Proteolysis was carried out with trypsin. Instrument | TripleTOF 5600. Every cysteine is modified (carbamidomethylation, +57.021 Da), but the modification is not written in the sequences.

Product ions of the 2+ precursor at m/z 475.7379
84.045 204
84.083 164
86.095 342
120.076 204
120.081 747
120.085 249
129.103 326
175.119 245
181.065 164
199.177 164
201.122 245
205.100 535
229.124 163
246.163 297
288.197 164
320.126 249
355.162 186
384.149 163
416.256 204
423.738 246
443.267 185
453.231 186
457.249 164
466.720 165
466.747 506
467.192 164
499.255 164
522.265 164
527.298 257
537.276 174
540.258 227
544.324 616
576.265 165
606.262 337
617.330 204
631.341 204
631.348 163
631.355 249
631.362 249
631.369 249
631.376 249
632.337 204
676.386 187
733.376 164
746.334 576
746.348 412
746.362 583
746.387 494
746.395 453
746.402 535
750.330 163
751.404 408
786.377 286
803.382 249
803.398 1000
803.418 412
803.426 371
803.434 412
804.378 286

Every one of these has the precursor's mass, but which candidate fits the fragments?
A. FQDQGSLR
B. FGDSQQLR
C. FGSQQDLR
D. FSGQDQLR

Answer: B, FGDSQQLR. b and y ions matched to peaks: 3 for A, 9 for B, 5 for C and 4 for D.

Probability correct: 0.99
Assigned peaks: 84.045 [imm(Q-NH3)]; 86.095 [imm(L/I)]; 120.081 [imm(F)]; 175.119 [y1]; 205.100 [b2]; 288.197 [y2]; 320.126 [b3]; 416.256 [y3]; 527.298 [y4-NH3]; 544.324 [y4]; 631.355 [y5]; 746.387 [y6]; 786.377 [y7-NH3]; 803.398 [y7]